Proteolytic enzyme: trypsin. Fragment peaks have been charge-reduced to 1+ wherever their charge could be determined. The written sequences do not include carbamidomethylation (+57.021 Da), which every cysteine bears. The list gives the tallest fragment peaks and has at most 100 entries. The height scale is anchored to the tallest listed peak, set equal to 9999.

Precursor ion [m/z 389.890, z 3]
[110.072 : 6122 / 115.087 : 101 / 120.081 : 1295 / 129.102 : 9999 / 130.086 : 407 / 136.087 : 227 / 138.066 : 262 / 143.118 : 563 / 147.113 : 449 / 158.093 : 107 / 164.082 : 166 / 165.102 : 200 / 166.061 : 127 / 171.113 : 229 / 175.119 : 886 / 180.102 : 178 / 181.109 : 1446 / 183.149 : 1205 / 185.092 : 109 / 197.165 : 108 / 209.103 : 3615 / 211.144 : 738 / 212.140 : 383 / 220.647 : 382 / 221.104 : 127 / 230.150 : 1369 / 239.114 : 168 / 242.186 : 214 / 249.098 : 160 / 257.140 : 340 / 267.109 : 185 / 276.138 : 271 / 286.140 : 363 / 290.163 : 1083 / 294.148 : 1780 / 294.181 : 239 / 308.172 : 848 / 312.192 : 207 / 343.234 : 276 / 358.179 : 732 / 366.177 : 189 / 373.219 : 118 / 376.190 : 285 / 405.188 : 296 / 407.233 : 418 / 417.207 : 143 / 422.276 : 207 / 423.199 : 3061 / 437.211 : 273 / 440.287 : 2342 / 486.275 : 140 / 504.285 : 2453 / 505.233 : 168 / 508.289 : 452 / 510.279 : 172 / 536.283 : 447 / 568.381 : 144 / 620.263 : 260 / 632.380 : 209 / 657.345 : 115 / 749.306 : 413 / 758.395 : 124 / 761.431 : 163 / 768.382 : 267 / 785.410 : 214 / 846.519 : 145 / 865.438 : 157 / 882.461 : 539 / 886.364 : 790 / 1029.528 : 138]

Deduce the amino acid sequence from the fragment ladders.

Taking the precursor at m/z 389.890 with its charge of 3+, we get a neutral mass of 1166.648 Da.

y-ion series, C-terminus onward, starting at 19.018 (water plus a proton):
y1 147.113: +128.095 = K
y2 294.148: +147.035 = M(+15.99)
y3 407.233: +113.085 = L/I
y4 504.285: +97.052 = P
y5 632.380: +128.095 = K
The last y ion falls 535.28 short of MH+, which corresponds to a stretch of undetermined residues

b series (read from the N-terminus; start 1.007, a proton):
b2 209.103: +208.096 = possibly A + H (order not shown)
b3 308.172: +99.069 = V
b4 423.199: +115.027 = D
b5 536.283: +113.084 = L/I
b7 761.431: +225.148 = possibly K + P (order not shown)
From the last b ion up to MH+ less water: 388.21 = a stretch of undetermined residues

What the steps support is [208.096 Da]VDLKPLM(ox)K; they leave the rest open. Leu and Ile weigh the same, so both are written L.

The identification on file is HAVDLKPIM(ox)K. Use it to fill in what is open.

HA weighs 208.096, for the gap of 208.096.
Whole peptide: calculated 1166.648 Da, measured 1166.648.

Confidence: very high
Peak assignments:
| m/z | ion |
|---|---|
| 147.113 | y1 |
| 294.148 | y2 |
| 407.233 | y3 |
| 504.285 | y4 |
| 632.380 | y5 |
| 209.103 | b2 |
| 308.172 | b3 |
| 423.199 | b4 |
| 536.283 | b5 |
| 761.431 | b7 |
| 129.102 | y1-H2O |
| 130.086 | y1-NH3 |
| 230.150 | y2-CH4SO |
| 276.138 | y2-H2O |
| 343.234 | y3-CH4SO |
| 440.287 | y4-CH4SO |
| 486.275 | y4-H2O |
| 568.381 | y5-CH4SO |
| 290.163 | b3-H2O |
| 405.188 | b4-H2O |
| 181.109 | a2 |
| 508.289 | a5 |
| 143.118 | internal AV-CO |
| 171.113 | internal AV |
| 183.149 | internal PI-CO |
| 211.144 | internal PI |
| 242.186 | internal LK |
| 286.140 | internal AVD |
| 358.179 | internal PIM(ox) |
| 110.072 | imm. H |